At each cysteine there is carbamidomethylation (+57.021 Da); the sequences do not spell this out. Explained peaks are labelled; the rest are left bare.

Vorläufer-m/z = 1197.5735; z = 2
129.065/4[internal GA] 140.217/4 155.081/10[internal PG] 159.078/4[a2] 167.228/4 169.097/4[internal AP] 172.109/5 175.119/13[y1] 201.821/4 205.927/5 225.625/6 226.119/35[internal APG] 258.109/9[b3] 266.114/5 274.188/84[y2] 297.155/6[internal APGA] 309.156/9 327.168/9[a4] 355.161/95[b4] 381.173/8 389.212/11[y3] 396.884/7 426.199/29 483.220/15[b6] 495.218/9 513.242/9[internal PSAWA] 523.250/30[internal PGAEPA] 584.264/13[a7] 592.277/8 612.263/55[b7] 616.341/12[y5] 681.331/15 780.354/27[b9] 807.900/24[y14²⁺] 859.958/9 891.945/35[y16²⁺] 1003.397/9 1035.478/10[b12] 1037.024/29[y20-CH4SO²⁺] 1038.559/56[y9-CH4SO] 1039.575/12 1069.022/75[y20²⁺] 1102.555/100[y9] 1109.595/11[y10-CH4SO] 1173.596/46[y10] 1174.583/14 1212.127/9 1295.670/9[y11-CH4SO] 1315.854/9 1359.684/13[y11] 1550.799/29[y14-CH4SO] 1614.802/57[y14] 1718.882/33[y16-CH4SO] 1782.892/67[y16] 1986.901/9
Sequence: GEAPGAEPAPSAWAPM(ox)ELQVDVR
Probability correct: 99%
Competing matches: none found
PTMs: oxidation on M16 | Explained intensity: 85% | Bond coverage: 12 of 22 | Observed mass: 2393.132 Da

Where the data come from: Sample from Homo sapiens. The fragmentation method was HCD.